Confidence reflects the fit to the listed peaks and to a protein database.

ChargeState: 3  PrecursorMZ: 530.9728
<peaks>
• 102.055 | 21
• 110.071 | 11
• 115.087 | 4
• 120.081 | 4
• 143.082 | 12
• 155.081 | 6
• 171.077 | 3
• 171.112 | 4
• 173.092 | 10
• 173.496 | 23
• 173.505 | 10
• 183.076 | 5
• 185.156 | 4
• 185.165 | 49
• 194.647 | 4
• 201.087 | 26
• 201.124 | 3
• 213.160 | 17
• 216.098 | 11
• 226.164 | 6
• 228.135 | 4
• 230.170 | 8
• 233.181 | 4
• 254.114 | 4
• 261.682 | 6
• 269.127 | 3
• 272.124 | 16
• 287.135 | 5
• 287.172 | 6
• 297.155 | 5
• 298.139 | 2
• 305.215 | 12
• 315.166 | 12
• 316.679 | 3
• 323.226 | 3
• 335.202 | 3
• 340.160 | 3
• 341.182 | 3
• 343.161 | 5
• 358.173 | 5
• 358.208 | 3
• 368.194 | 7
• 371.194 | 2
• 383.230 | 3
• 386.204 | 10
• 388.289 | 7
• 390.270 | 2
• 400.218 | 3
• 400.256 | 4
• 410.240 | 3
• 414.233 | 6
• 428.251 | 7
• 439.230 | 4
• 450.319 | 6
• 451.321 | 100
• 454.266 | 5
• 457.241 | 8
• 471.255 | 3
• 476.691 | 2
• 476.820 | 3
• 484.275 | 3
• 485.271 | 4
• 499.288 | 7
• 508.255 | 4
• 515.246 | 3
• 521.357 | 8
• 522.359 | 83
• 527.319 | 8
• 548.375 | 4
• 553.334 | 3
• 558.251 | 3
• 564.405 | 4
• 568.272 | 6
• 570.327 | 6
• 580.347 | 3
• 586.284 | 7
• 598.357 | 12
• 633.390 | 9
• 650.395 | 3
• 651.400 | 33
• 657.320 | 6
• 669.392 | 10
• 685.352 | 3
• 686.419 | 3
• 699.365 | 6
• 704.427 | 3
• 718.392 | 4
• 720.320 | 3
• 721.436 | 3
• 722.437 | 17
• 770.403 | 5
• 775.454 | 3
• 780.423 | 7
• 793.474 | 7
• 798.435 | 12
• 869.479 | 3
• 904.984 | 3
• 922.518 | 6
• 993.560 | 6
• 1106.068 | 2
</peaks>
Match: (+304.21)-DFLIEAM(+15.99)K(+304.21), probability 85%
Mods: a TMTpro tag on the N-terminus, oxidation on M7 and a TMTpro tag on K8; Molecular formula: C60[13C]14H121N11[15N]4O20S; Monoisotopic mass: 1589.8984 Da; Mass error: -1.2 ppm; Protein: Kelch-like protein 3 (Klhl3, E0CZ16); Location: 267-274
Identified fragments:
102.06,Imm-E
120.08,Imm-F
226.16,y1++
305.22,intact tag
335.20,y3++
451.32,y1
580.35,y2-H2O
598.36,y2
669.39,y3
780.42,y4-H2O
793.47,b4
798.44,y4
922.52,b5
993.56,b6

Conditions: The sample material stems from Mus musculus. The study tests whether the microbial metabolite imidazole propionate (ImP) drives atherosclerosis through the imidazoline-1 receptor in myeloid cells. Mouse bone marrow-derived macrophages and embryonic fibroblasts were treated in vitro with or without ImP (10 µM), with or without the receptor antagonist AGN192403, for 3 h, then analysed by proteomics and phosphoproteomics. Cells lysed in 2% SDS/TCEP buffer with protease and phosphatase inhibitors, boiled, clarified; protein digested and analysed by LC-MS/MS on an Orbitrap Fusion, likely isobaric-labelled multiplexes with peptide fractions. The peptides come from proteins digested with trypsin. Instrument: Orbitrap Fusion; fragmentation: HCD.